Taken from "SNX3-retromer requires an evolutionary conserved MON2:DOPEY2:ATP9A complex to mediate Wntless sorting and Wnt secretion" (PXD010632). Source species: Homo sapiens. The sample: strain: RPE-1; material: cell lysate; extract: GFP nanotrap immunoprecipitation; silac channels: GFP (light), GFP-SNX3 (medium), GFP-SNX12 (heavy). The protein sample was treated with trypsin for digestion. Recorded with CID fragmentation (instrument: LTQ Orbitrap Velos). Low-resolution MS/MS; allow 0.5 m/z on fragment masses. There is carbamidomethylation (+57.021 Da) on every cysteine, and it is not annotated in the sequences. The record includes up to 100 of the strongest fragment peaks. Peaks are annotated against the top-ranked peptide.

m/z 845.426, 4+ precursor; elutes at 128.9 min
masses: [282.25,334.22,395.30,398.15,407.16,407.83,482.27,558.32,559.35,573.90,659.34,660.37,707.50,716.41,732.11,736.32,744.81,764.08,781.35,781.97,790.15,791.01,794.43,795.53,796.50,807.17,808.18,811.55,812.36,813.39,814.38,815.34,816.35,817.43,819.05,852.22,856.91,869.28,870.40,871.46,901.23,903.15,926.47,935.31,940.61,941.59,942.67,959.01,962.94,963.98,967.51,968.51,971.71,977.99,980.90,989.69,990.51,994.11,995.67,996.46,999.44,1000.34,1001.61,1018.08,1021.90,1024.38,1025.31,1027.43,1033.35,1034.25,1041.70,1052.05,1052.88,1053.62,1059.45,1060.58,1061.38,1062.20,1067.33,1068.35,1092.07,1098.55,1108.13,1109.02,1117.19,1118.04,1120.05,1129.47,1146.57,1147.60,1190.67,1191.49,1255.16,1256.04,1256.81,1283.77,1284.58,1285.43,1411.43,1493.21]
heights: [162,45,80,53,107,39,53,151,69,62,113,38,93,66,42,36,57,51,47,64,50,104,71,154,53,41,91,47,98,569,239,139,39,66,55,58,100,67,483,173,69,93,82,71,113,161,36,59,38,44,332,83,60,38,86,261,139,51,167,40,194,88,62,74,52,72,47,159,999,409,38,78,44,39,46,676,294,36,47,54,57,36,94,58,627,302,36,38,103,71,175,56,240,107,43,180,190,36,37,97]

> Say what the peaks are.
282.25 = y2, 395.30 = y3, 558.32 = y4, 659.34 = y5, 716.41 = y6, 813.39 = y7, 407.16 = y7++, 870.40 = y8, 999.44 = y9, 1146.57 = y10, 781.35 = b14++, 903.15 = b17++, 967.51 = b18++, 1060.58 = b19++, 707.50 = b19+++, 1117.19 = b20++, 1190.67 = b21++, 1255.16 = b22++, 1283.77 = b23++, 1493.21 = b27++, 995.67 = b27+++, 1033.35 = b28+++, 1129.47 = y10-NH3, 1108.13 = b20-H2O++, 940.61 = y25+++ or b8, 989.69 = y26+++ or b27-H2O+++, 559.35 = y4 isotope, 660.37 = y5 isotope, 814.38 = y7 isotope, 871.46 = y8 isotope, 1000.34 = y9 isotope, 1147.60 = y10 isotope

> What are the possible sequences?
{"ALLDFEDK[Label:13C(6)15N(2)]DGDK[Label:13C(6)15N(2)]VVAGDEWLFEGPGTYIPR[Label:13C(6)15N(4)]": "99%"}

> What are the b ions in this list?
b14, b17, b18, b19, b20, b21, b22, b23, b27 and b28.

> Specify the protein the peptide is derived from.
Major vault protein (MVP, Q14764), residues 125 to 154.

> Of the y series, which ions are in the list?
y2, y3, y4, y5, y6, y7, y8, y9 and y10.

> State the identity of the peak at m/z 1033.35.
The annotation at m/z 1033.35 is b28+++, which stands for the first 28 residues (ALLDFEDKDGDKVVAGDEWLFEGPGTYI), charge 3+.